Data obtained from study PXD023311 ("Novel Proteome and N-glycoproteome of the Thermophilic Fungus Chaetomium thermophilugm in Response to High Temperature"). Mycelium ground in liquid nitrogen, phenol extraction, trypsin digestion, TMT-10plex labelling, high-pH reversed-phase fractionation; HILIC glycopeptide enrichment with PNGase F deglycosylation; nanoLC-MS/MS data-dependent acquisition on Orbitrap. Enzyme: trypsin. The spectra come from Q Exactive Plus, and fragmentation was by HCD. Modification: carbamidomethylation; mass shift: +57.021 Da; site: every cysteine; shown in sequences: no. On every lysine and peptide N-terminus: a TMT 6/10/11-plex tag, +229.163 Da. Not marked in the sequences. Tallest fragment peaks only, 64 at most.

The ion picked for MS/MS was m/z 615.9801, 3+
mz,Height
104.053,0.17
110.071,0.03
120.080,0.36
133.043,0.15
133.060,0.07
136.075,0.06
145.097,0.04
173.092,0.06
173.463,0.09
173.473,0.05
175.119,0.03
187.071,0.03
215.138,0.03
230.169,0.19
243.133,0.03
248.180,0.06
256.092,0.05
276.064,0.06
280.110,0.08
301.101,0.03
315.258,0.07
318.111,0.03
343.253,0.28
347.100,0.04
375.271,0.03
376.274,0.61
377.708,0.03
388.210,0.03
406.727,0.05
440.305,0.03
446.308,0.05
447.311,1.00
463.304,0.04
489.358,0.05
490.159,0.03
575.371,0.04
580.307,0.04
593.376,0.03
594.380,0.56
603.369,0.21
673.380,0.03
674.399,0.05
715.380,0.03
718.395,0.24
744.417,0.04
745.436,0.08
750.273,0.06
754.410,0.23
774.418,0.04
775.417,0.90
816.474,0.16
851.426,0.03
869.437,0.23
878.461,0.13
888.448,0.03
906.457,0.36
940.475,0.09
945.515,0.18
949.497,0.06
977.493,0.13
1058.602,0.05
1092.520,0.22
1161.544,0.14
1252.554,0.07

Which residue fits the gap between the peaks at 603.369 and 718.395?
The residue mass of asparagine (N) with deamidation is 115.027, which matches the gap of 115.026.

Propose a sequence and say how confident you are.
* LPYN(+0.98)GMADCFAK [0.99]

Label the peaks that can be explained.
y(1) +K	376.274
y(2) +A	447.311
y(3) +F	594.380
y(4) +C	754.410
y(4)^2+	377.708
y(5) +D	869.437
y(6) +A	940.475
b(1) +L	343.253
b(2) +P	440.305
b(3) +Y	603.369
b(4) +N(+0.98)	718.395
b(5) +G	775.417
b(6) +M	906.457
b(7) +A	977.493
b(8) +D	1092.520
b(9) +C	1252.554
y(5)-18	851.426
b(6)-18	888.448
a(1)	315.258
a(3)	575.371
a(6)	878.461
a(7)	949.497
internal-AD	187.071
internal-DC	276.064
internal-MAD	318.111
internal-ADC	347.100
immonium M	104.053
immonium F	120.080
immonium C(cam)	133.043
immonium Y	136.075
tag ion	230.169

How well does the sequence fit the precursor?
Since the calculated m/z is 615.9808, the error works out to -1.2 ppm.

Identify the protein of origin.
Mitochondrial 2-oxoglutarate/malate carrier protein (CTHT_0042630, G0SAK7, Chaetomium thermophilum), residues 263 to 274.